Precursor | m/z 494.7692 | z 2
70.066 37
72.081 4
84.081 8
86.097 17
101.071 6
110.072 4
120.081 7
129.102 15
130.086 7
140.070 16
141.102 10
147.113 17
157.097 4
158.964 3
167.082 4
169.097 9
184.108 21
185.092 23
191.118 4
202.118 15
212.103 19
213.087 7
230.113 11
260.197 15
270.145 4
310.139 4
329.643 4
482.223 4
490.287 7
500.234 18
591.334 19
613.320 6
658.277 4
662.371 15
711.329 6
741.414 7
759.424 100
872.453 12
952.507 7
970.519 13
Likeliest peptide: QTPATTEIK
Estimated probability: 99%
Mods: none; Elemental formula: C42H73N11O16; Backbone bonds with an ion: 6 of 8; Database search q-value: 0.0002; Species: Candidatus Nitrosocaldus
Interpreted peaks:
70.066 37 imm P
72.081 4 ?
84.081 8 imm K-17
86.097 17 imm L/I
101.071 6 a1
110.072 4 ?
120.081 7 ?
129.102 15 y1-18
130.086 7 y1-17
140.070 16 ?
141.102 10 internal PA-28
147.113 17 y1
157.097 4 ?
158.964 3 ?
167.082 4 ?
169.097 9 internal PA
184.108 21 ?
185.092 23 ?
191.118 4 ?
202.118 15 a2
212.103 19 b2-18
213.087 7 b2-17
230.113 11 b2
260.197 15 y2
270.145 4 internal TPA
310.139 4 b3-17
329.643 4 ?
482.223 4 b5-17
490.287 7 y4
500.234 18 internal PATTE
591.334 19 y5
613.320 6 internal PATTEI
658.277 4 ?
662.371 15 y6
711.329 6 b7-18
741.414 7 y7-18
759.424 100 y7
872.453 12 ?
952.507 7 ?
970.519 13 ?

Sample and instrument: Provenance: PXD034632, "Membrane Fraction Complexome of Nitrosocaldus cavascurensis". Organism of origin: Candidatus Nitrosocaldus cavascurensis. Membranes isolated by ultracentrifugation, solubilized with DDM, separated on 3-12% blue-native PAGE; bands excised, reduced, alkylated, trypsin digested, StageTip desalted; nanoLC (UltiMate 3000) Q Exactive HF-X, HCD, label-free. Conditions of this sample: material: cell membrane fraction; medium: freshwater medium with 1 mM ammonium chloride and 1 mM pyruvate; setting: bioreactor batch culture at 68 °C, pH 7.0; extract: n-dodecyl-beta-D-maltoside solubilized membrane proteins, blue-native PAGE gel bands. Protein digestion was performed with trypsin. Fragments with a clear isotope pattern were recalculated as singly charged ions.